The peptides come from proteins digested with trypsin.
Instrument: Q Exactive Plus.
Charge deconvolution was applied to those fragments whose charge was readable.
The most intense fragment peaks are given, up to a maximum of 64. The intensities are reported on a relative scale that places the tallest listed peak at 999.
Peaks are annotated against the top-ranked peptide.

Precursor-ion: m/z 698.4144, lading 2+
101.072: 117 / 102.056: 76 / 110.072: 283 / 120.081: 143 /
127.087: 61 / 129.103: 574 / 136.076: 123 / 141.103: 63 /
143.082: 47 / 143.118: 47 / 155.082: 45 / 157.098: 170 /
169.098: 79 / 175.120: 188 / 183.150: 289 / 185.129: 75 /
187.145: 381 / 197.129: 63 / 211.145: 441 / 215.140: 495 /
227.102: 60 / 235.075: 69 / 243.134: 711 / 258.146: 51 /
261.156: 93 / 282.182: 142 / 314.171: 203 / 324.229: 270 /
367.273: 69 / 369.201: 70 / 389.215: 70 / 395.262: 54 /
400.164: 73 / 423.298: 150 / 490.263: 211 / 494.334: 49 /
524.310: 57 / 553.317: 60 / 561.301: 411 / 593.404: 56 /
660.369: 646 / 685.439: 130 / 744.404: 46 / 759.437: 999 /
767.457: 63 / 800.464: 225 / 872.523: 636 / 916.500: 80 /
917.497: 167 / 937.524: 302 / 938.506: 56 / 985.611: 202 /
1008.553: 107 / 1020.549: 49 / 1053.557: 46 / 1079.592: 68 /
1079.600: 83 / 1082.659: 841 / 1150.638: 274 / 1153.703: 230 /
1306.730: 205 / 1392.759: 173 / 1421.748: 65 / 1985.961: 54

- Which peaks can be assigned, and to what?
  imm. Q (101.072); imm. E (102.056); y1-H2O (129.103); internal AP-CO (141.103); internal AP (169.098); internal PL-CO (183.150); internal PL (211.145); a2 (215.140); b2 (243.134); y3 (261.156); internal APL (282.182); b3 (314.171); internal PLI (324.229); y4 (389.215); internal PLIV (423.298); y5 (490.263); b5 (524.310); y6 (561.301); internal PLIVVA (593.404); y7 (660.369); y8 (759.437); y9 (872.523); y10 (985.611); y11 (1082.659); y12 (1153.703)

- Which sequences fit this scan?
  LEAPLIVVATQGGK, 0.99